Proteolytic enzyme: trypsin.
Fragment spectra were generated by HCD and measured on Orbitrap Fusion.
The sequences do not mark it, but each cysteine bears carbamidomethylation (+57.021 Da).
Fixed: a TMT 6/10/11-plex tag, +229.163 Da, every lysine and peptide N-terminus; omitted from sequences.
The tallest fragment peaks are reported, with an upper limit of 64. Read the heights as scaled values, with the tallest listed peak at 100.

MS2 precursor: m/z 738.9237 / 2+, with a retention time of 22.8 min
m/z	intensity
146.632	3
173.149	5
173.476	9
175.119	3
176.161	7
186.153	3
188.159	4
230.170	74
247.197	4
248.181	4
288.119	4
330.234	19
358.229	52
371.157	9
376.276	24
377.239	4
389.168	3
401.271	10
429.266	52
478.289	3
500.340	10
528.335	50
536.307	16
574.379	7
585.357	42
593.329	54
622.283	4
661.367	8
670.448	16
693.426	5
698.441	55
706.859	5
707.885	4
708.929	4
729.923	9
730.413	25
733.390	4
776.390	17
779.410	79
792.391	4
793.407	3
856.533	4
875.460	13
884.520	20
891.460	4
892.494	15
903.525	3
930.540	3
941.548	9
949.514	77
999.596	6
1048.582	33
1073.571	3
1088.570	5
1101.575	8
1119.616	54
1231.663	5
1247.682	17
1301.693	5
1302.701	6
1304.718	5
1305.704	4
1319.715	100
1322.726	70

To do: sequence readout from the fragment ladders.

Precursor m/z = 738.9237, charge = 2+, neutral mass = 1475.833 Da.

y series (read from the C-terminus; start 19.018, water plus a proton):
y1 376.276: +357.258 = K(+229.16)
y2 536.307: +160.031 = C(+57.02)
y3 593.329: +57.022 = G
y4 779.410: +186.081 = W
y5 892.494: +113.084 = L/I
y6 949.514: +57.020 = G
y7 1048.582: +99.068 = V
y8 1119.616: +71.034 = A
End of the y ladder to MH+: 357.22 = Q with the terminal +229.16

From the N-terminus, the b series, with one proton (1.007) as its origin:
b1 358.229: +357.222 = Q with the terminal +229.16
b2 429.266: +71.037 = A
b3 528.335: +99.069 = V
b4 585.357: +57.022 = G
b5 698.441: +113.084 = L/I
b6 884.520: +186.079 = W
b7 941.548: +57.028 = G
b8 1101.575: +160.027 = C(+57.02)
End of the b ladder to MH+ - H2O: 357.25 = K(+229.16)

Matched peptide: QAVGIWGCK. Calculated mass: 1475.832 Da. The mass differences alone cannot distinguish L from I.

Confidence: 0.99
Peak assignments: intact tag at 230.17, a(1) at 330.23, b(1) at 358.23, y(1) at 376.28, a(2) at 401.27, b(2) at 429.27, a(3) at 500.34, b(3) at 528.34, y(2) at 536.31, b(4) at 585.36, y(3) at 593.33, a(5) at 670.45, b(5) at 698.44, p-H2O++ at 729.92, p-NH3++ at 730.41, y(4) at 779.41, y(5)-NH3 at 875.46, b(6) at 884.52, y(5) at 892.49, b(7) at 941.55, y(6) at 949.51, y(7) at 1048.58, a(8) at 1073.57, b(8) at 1101.58, y(8) at 1119.62